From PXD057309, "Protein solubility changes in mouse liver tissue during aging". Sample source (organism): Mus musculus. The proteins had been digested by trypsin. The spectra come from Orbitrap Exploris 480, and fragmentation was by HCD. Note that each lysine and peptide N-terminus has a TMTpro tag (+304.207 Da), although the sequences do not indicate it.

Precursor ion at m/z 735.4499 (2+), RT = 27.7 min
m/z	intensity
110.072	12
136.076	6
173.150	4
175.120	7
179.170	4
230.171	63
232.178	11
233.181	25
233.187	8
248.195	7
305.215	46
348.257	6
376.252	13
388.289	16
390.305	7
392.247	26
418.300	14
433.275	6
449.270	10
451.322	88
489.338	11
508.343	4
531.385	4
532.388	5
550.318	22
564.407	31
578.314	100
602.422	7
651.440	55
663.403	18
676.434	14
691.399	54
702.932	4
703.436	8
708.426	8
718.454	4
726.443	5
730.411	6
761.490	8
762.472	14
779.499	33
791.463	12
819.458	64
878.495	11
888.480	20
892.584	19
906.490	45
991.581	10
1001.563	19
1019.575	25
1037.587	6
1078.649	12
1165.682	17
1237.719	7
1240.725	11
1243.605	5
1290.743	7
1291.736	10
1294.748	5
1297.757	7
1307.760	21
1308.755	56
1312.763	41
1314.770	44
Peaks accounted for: 451.322 y1 +K, 564.407 y2 +L, 651.440 y3 +S, 779.499 y4 +Q, 892.584 y5 +I, 1078.649 y7 +GE, 392.247 b1 +S, 449.270 b2 +G, 578.314 b3 +E, 691.399 b4 +I, 819.458 b5 +Q, 906.490 b6 +S, 1019.575 b7 +L, 761.490 y4-H2O, 762.472 y4-NH3, 888.480 b6-H2O, 1001.563 b7-H2O, 550.318 a3, 663.403 a4, 791.463 a5, 878.495 a6, 991.581 a7, 726.443 precursor-H2O++, 305.215 tag ion
ID: SGEIQSLK (almost certain, 99%)
Molecular formula: C52[13C]14H114N12[15N]4O20
Precursor mass error: +7.2 ppm
Backbone bonds with an ion: 7 of 7
Protein match: Small secreted protein interferon-induced (AW112010, Q3U6J0)
Taxon: Mus musculus
Neutral mass: 1468.885 Da
Stretches of unproven order: none